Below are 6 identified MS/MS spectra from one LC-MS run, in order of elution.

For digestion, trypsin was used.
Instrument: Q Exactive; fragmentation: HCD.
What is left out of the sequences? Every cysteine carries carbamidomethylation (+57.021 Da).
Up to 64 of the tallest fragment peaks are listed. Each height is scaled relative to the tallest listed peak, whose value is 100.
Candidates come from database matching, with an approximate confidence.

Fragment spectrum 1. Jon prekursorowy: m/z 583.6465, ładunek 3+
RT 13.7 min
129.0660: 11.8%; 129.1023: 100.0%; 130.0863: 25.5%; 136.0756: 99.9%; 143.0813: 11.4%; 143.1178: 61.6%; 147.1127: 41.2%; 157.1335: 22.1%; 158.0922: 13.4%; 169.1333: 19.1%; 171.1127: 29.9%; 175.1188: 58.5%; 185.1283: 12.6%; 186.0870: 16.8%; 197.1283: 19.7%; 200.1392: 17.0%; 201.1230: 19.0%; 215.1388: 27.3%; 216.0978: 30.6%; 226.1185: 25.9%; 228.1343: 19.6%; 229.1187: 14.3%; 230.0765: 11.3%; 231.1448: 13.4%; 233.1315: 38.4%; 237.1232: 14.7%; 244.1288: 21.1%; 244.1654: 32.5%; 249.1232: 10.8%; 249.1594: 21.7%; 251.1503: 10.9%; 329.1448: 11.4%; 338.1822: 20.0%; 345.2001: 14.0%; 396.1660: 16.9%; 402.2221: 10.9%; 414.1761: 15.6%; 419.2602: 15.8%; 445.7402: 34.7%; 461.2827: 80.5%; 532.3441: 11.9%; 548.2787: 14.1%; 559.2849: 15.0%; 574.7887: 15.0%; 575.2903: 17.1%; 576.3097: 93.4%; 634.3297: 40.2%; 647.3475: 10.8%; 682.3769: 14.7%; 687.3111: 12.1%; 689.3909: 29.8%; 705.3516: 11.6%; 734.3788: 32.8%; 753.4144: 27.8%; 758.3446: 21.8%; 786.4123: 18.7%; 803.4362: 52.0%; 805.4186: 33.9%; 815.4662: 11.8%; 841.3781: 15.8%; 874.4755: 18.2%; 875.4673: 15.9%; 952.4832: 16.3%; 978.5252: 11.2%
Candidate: AVDKYINAANIDGTKR
Reliability: fairly confident
Next best: nothing close
Annotated peaks:
m/z 136.0756: imm(Y)
m/z 143.1178: a2
m/z 158.0922: y1-NH3
m/z 171.1127: b2
m/z 175.1188: y1
m/z 231.1448: y4²⁺
m/z 345.2001: y6²⁺
m/z 402.2221: y7²⁺
m/z 461.2827: y4
m/z 559.2849: b5-H2O
m/z 576.3097: y5
m/z 689.3909: y6
m/z 786.4123: b7-H2O
m/z 803.4362: y7
m/z 874.4755: y8
m/z 875.4673: b8

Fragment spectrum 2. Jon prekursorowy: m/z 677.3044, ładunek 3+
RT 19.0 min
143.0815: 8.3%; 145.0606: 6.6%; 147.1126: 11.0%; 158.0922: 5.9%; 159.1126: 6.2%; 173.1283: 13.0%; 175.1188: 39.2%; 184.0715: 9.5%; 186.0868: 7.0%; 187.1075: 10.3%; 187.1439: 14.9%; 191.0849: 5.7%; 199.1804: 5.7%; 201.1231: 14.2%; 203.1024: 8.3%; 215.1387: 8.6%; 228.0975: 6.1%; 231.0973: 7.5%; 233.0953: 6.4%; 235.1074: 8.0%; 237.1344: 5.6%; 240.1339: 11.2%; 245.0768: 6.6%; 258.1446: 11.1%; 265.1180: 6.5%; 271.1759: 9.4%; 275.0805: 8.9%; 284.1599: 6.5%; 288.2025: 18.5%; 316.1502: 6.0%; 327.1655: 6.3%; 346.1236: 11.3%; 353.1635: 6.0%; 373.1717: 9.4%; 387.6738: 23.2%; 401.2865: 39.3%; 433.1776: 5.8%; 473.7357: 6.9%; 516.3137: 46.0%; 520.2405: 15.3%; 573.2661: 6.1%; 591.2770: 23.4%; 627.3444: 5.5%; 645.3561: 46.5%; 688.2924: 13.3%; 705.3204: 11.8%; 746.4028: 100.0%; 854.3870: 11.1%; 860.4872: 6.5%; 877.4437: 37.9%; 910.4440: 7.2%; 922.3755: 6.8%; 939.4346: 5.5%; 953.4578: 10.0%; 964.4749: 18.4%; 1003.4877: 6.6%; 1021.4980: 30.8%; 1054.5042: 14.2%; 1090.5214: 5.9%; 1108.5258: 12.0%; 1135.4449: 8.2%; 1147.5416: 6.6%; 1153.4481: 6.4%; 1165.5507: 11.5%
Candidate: KEDFANCGSGSMTEDIIR
Reliability: confident
Next best: nothing close
Annotated peaks:
m/z 145.0606: int GS
m/z 158.0922: y1-NH3
m/z 175.1188: y1
m/z 186.0868: int AN
m/z 203.1024: int TE-CO
m/z 231.0973: int TE
m/z 233.0953: int MT
m/z 240.1339: b2-H2O
m/z 245.0768: int ED
m/z 258.1446: b2
m/z 271.1759: y2-NH3
m/z 275.0805: int NC
m/z 288.2025: y2
m/z 346.1236: int TED
m/z 353.1635: b6²⁺
m/z 373.1717: b3
m/z 401.2865: y3
m/z 433.1776: b7²⁺
m/z 473.7357: y8-H2O²⁺
m/z 516.3137: y4
m/z 520.2405: b4
m/z 573.2661: b5-H2O
m/z 591.2770: b5
m/z 627.3444: y5-H2O
m/z 645.3561: y5
m/z 688.2924: b6-NH3
m/z 705.3204: b6
m/z 746.4028: y6
m/z 877.4437: y7
m/z 922.3755: b8
m/z 964.4749: y8
m/z 1003.4877: y9-H2O
m/z 1021.4980: y9
m/z 1090.5214: y10-H2O
m/z 1108.5258: y10
m/z 1135.4449: b11-H2O
m/z 1147.5416: y11-H2O
m/z 1153.4481: b11
m/z 1165.5507: y11

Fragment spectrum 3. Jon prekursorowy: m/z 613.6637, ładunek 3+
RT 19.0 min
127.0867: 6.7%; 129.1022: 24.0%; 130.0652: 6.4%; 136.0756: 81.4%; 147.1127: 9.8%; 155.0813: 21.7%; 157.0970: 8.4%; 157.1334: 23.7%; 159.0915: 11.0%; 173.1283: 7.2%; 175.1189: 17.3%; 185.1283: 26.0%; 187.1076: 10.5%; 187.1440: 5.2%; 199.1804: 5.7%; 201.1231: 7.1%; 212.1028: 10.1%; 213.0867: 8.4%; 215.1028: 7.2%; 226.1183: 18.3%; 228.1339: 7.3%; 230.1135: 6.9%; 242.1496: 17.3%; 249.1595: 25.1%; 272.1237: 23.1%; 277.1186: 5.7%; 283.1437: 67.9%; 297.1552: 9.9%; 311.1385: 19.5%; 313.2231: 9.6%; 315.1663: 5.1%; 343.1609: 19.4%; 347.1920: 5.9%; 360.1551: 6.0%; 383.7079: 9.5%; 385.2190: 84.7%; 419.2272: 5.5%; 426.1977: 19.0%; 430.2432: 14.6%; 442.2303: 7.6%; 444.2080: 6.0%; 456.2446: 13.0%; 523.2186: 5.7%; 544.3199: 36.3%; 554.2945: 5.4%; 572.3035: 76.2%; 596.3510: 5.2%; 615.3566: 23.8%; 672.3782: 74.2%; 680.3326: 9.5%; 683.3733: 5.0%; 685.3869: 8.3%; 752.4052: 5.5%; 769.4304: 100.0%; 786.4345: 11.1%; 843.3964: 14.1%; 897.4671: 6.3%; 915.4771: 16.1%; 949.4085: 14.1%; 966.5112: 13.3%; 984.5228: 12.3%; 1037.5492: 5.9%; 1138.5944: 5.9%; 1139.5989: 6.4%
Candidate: IAGVDVQTAGGTPGAGAQIR
Reliability: confident
Next best: nothing close
Annotated peaks:
m/z 127.0867: int PG-CO
m/z 129.1022: int GV-CO
m/z 155.0813: int PG
m/z 157.0970: int GV
m/z 157.1334: a2
m/z 175.1189: y1
m/z 185.1283: b2
m/z 187.1076: int VD-CO
m/z 212.1028: int QT-H2O
m/z 215.1028: int VD
m/z 226.1183: int PGA
m/z 228.1339: int VQ
m/z 230.1135: int QT
m/z 242.1496: b3
m/z 272.1237: int GVD
m/z 343.1609: int DVQ
m/z 385.2190: y8²⁺
m/z 442.2303: int VDVQ
m/z 444.2080: int DVQT
m/z 456.2446: b5
m/z 544.3199: y5
m/z 615.3566: y6
m/z 672.3782: y7
m/z 683.3733: b7
m/z 752.4052: y8-NH3
m/z 769.4304: y8
m/z 966.5112: y11-H2O
m/z 984.5228: y11
m/z 1037.5492: y12-H2O
m/z 1138.5944: y13-H2O
m/z 1139.5989: y13-H2O M+1

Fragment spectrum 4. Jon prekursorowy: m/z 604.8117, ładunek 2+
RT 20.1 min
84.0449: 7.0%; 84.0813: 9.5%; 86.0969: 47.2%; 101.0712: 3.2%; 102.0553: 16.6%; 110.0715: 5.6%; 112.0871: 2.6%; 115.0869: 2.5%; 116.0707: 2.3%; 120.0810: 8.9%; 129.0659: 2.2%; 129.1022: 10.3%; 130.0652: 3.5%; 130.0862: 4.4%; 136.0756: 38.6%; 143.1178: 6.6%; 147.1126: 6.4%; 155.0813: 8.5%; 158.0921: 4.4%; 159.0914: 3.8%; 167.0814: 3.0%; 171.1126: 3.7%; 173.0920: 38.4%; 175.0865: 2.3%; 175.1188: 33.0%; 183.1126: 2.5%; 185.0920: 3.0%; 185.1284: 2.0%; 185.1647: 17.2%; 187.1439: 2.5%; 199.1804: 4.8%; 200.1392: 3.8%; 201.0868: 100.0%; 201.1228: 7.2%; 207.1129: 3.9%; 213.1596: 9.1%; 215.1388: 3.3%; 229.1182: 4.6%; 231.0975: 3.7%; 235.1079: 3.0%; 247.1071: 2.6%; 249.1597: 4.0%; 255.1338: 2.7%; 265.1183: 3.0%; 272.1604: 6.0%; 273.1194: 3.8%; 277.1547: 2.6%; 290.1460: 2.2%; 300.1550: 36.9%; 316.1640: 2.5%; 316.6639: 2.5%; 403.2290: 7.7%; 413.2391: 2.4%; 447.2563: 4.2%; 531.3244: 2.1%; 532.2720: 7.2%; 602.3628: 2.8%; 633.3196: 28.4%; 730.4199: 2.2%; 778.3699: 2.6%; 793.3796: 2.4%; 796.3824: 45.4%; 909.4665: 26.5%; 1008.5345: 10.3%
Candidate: AEVLYTEIDR
Reliability: confident
Next best: nothing close
Annotated peaks:
m/z 84.0449: imm(E-H2O)
m/z 86.0969: imm(L/I)
m/z 102.0553: imm(E)
m/z 112.0871: imm(R-NH3)
m/z 136.0756: imm(Y)
m/z 158.0921: y1-NH3
m/z 173.0920: a2
m/z 175.1188: y1
m/z 185.1647: int VL-CO
m/z 201.0868: b2
m/z 201.1228: int EV-CO
m/z 213.1596: int VL
m/z 229.1182: int EV
m/z 231.0975: int TE
m/z 247.1071: int YT-H2O
m/z 249.1597: int LY-CO
m/z 265.1183: int YT
m/z 272.1604: a3
m/z 273.1194: y2-NH3
m/z 277.1547: int LY
m/z 290.1460: y2
m/z 300.1550: b3
m/z 403.2290: y3
m/z 413.2391: b4
m/z 532.2720: y4
m/z 633.3196: y5
m/z 778.3699: y6-H2O
m/z 796.3824: y6
m/z 909.4665: y7
m/z 1008.5345: y8

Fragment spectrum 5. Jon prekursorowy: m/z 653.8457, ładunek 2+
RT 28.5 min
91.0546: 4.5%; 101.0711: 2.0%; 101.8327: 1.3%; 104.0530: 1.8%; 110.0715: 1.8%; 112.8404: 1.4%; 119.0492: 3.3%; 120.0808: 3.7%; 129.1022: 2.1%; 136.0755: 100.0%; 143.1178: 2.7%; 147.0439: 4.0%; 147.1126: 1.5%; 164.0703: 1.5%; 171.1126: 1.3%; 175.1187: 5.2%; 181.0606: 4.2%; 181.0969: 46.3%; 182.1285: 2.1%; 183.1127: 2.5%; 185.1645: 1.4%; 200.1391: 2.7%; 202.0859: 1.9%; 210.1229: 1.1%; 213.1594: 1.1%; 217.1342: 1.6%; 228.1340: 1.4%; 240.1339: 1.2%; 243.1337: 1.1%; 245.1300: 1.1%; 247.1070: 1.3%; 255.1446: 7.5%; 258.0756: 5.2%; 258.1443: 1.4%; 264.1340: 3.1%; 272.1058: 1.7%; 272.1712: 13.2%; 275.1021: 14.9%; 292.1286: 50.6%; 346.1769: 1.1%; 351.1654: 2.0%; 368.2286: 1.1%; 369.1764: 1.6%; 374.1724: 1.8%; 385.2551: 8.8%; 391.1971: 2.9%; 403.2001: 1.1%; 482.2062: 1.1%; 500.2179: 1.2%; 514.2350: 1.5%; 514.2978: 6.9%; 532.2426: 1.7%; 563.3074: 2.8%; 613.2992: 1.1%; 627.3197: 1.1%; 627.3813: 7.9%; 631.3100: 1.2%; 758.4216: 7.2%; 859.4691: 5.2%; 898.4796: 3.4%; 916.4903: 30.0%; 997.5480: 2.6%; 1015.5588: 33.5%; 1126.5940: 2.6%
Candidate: YQVGTMIEIPR
Reliability: confident
Next best: nothing close
Annotated peaks:
m/z 101.0711: imm(Q)
m/z 104.0530: imm(M)
m/z 136.0755: imm(Y)
m/z 175.1187: y1
m/z 200.1391: int QV-CO
m/z 228.1340: int QV
m/z 240.1339: int VGT-H2O
m/z 243.1337: int IE
m/z 245.1300: int MI
m/z 255.1446: y2-NH3
m/z 258.1443: int VGT
m/z 264.1340: a2
m/z 272.1712: y2
m/z 275.1021: b2-NH3
m/z 292.1286: b2
m/z 346.1769: int TMI
m/z 368.2286: y3-NH3
m/z 374.1724: b3-NH3
m/z 385.2551: y3
m/z 391.1971: b3
m/z 403.2001: int GTMI
m/z 514.2978: y4
m/z 532.2426: b5-NH3
m/z 563.3074: y10-H2O²⁺
m/z 627.3813: y5
m/z 758.4216: y6
m/z 859.4691: y7
m/z 898.4796: y8-H2O
m/z 916.4903: y8
m/z 997.5480: y9-H2O
m/z 1015.5588: y9
m/z 1126.5940: y10-NH3

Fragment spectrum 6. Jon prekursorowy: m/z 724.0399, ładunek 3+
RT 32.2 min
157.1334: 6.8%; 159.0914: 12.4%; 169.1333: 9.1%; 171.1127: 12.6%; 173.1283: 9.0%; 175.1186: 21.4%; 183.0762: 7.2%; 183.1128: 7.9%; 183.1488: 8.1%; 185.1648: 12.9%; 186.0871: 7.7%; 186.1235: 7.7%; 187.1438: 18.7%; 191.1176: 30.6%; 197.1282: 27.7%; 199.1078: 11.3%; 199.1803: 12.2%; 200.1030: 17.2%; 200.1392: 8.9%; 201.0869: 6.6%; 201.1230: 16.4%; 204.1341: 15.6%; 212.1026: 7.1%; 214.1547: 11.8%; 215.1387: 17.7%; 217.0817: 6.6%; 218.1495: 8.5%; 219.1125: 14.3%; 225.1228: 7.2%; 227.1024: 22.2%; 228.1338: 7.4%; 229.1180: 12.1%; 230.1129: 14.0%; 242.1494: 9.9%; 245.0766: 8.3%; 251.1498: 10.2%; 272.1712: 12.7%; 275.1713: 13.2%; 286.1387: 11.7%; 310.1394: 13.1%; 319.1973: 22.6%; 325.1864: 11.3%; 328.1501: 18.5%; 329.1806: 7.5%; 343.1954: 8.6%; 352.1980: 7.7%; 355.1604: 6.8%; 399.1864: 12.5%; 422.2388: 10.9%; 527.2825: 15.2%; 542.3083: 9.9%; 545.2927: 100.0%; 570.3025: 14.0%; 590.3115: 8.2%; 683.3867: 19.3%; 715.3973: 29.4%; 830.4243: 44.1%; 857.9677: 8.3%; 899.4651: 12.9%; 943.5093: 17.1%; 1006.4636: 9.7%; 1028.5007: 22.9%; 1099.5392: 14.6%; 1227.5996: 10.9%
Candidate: AFTLHITDEAQLDGLPETAK
Reliability: confident
Next best: nothing close
Annotated peaks:
m/z 171.1127: int GL
m/z 183.0762: int EA-H2O
m/z 187.1438: int TL-CO
m/z 191.1176: a2
m/z 197.1282: int TL-H2O
m/z 199.1078: int PE-CO
m/z 200.1030: int AQ
m/z 200.1392: y2-H2O
m/z 201.0869: int EA
m/z 201.1230: y2-NH3
m/z 214.1547: int QL-CO
m/z 215.1387: int TL
m/z 217.0817: int TD
m/z 218.1495: y2
m/z 219.1125: b2
m/z 227.1024: int PE
m/z 229.1180: int LD
m/z 242.1494: int QL
m/z 245.0766: int DE
m/z 251.1498: int LH
m/z 286.1387: int LDG
m/z 310.1394: int PET-H2O
m/z 319.1973: y3
m/z 328.1501: int PET
m/z 352.1980: int TLH
m/z 399.1864: int PETA
m/z 527.2825: y5-H2O
m/z 542.3083: a5
m/z 545.2927: y5
m/z 570.3025: b5
m/z 683.3867: b6
m/z 715.3973: y7
m/z 830.4243: y8
m/z 899.4651: b8
m/z 943.5093: y9
m/z 1028.5007: b9
m/z 1099.5392: b10
m/z 1227.5996: b11